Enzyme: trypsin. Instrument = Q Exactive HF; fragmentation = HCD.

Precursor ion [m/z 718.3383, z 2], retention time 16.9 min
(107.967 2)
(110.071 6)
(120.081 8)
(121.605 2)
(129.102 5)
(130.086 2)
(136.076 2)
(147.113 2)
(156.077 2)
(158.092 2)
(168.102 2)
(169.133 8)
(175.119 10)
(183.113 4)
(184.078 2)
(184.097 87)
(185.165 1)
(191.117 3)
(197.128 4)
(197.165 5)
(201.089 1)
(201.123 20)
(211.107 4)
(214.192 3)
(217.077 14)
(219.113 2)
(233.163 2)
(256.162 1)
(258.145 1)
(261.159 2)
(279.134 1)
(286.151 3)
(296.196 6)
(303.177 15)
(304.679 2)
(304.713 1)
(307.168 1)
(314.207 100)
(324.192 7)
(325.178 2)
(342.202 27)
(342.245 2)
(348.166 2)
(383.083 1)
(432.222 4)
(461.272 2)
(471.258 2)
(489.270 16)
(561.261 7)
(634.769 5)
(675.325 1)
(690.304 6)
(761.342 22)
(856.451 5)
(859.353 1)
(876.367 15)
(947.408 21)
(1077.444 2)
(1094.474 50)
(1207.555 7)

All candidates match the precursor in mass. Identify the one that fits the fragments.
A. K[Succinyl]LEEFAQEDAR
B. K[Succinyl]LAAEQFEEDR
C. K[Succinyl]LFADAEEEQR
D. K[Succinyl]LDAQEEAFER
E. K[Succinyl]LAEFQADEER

K[Succinyl]LFADAEEEQR, labeled C. b and y ions with a match: 4 for A, 5 for B, 12 for C, 4 for D and 4 for E.

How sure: very strong, 99%
Fragment annotation:
120.081: imm(F)
158.092: y(1)-NH3+
175.119: y(1)+
191.117: internal-FA-CO
201.089: internal-AE
201.123: a(1)+
219.113: internal-FA
233.163: internal-LF-CO
261.159: internal-LF
286.151: y(2)-NH3+
303.177: y(2)+
314.207: a(2)+
324.192: b(2)-H2O+
325.178: b(2)-NH3+
342.202: b(2)+
432.222: y(3)+
461.272: a(3)+
471.258: b(3)-H2O+
489.270: b(3)+
561.261: y(4)+
690.304: y(5)+
761.342: y(6)+
876.367: y(7)+
947.408: y(8)+
1077.444: y(9)-NH3+
1094.474: y(9)+
1207.555: y(10)+